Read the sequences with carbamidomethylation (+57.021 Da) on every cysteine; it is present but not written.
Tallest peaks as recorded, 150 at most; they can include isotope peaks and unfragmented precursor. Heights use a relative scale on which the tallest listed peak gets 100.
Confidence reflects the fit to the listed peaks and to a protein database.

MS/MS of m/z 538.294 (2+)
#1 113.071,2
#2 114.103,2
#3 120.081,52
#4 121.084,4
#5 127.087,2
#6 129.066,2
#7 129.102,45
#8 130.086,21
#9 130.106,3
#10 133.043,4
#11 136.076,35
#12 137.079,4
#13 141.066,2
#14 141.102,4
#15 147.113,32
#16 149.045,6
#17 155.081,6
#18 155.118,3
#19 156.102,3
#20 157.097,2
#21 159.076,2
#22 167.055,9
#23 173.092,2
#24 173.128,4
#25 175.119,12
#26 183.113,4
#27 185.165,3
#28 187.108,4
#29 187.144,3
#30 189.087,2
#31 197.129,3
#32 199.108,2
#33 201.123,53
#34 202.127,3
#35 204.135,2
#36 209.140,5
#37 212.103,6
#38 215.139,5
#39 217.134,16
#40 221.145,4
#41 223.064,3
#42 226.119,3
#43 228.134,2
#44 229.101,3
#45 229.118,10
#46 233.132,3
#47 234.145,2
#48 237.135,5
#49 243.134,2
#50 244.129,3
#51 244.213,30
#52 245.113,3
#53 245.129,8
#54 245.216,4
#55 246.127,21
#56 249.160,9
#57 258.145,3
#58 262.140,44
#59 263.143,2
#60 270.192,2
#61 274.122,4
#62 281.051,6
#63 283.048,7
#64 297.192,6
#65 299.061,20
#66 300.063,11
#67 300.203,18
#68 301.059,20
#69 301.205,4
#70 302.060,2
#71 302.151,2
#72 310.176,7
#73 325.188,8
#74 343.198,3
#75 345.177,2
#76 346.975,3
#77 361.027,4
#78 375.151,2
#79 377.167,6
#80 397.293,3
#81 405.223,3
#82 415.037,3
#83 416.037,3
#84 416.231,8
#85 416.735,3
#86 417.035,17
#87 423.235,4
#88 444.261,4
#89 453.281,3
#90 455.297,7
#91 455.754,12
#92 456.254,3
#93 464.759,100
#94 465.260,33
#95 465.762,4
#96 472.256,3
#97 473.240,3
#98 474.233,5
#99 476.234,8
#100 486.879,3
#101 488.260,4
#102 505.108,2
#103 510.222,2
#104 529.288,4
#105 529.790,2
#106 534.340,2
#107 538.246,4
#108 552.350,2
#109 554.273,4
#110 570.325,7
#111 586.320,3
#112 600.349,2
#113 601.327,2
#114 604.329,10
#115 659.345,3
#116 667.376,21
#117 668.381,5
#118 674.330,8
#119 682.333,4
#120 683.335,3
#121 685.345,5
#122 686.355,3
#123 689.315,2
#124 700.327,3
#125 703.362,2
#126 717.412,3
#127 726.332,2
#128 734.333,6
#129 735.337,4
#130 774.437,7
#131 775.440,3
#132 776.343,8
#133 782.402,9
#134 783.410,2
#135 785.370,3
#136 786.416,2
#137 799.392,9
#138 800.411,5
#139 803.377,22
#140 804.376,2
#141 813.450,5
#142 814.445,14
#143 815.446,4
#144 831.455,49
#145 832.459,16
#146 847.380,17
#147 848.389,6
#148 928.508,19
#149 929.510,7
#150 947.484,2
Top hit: FPGGIKVDDK
Conf.: 99%
Modifications: none; Formula: C49H78N12O15; Matched intensity: 48%; Bond coverage: 9 of 9; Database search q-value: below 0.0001; From protein: Grainin 2 (EHI_167310, A0A8U0WPU5)
Assignments: 147.113 = y1, 262.140 = y2, 377.167 = y3, 476.234 = y4, 604.329 = y5, 717.412 = y6, 774.437 = y7, 831.455 = y8, 416.231 = y8^2+, 928.508 = y9, 464.759 = y9^2+, 245.129 = b2, 302.151 = b3, 472.256 = b5, 600.349 = b6, 814.445 = b8, 129.102 = y1-H2O, 130.086 = y1-NH3, 244.129 = y2-H2O, 245.113 = y2-NH3, 586.320 = y5-H2O, 813.450 = y8-H2O, 455.754 = y9-H2O^2+, 217.134 = a2, 444.261 = a5, 529.288 = parent-H2O^2+, 127.087 = int. PG-CO, 155.081 = int. PG, 212.103 = int. PGG, 228.134 = int. GGI, 325.188 = int. PGGI, 343.198 = int. KVD, 453.281 = int. PGGIK, 552.350 = int. PGGIKV, 120.081 = immonium F, 121.084 = immonium F iso1, 130.106 = y1-H2O iso1, 263.143 = y2 iso1, 416.735 = y8^2+ iso1, 456.254 = y9-H2O^2+ iso1, 465.260 = y9^2+ iso1, 465.762 = y9^2+ iso2, 529.790 = parent-H2O^2+ iso1, 775.440 = y7 iso1, 815.446 = b8 iso1, 832.459 = y8 iso1, 929.510 = y9 iso1
Likely co-fragmented peptide: DIASTDYYK [z=2] - 229.118 = b2, 310.176 = y2, 473.240 = y3, 689.315 = y5, 776.343 = y6, 847.380 = y7

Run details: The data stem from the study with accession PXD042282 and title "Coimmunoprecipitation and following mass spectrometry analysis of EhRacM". The sample under study is from Entamoeba histolytica HM-1:IMSS. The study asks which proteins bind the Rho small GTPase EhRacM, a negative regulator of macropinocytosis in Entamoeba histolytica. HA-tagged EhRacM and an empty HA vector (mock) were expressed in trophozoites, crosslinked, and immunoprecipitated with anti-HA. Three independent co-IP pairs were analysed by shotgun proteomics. Experimental condition: strain: HM-1:IMSS; material: trophozoites; genotype: empty vector (pEhEx-HA mock); treatment: DSP crosslinking; medium: BIS medium; extract: anti-HA co-immunoprecipitation eluate. The digest was prepared with trypsin. Which instrument? Orbitrap Fusion Lumos.